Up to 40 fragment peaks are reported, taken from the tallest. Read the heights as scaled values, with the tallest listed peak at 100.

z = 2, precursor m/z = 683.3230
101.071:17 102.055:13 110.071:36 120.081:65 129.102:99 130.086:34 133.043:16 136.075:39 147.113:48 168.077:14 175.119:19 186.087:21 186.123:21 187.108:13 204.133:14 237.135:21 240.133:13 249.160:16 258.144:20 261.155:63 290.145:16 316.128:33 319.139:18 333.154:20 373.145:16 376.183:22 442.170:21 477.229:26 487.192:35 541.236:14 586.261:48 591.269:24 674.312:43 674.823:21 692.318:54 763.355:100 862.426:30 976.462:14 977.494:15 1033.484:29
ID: QGFGNVATNTD[+57.0215]GK, tentative, 60%; QGFGNVATNTDGK[+57.0215], speculative, 15%
Too few site-determining ions to place the modification firmly.
Fragment ions (first sequence): 763.36 is y7 | 129.10 is y1-H2O | 120.08 is immonium F | 692.32 is y6 | 586.26 is b6-NH3 | 147.11 is y1 | 674.31 is b7 | 487.19 is b5-NH3 | 130.09 is y1-NH3 | 316.13 is b3-NH3 | 862.43 is y8 | 1033.48 is y10 | 477.23 is y4 | 591.27 is y5 | 376.18 is y3 | 186.09 is b2 | 186.12 is y2-H2O | 333.15 is b3 | 319.14 is FGN internal | 101.07 is a1 | 373.15 is b4-NH3 | 976.46 is y9 | 204.13 is y2 | 168.08 is b2-H2O | 187.11 is y2-NH3

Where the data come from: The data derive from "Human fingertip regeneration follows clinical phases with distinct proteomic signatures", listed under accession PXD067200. The biological material was derived from Homo sapiens. Sample details: material: wound fluid; clinical group: fingertip amputation wound; treatment: silicone finger cap. Proteins were proteolysed with trypsin. The mass spectrometer used for acquisition was Q Exactive HF.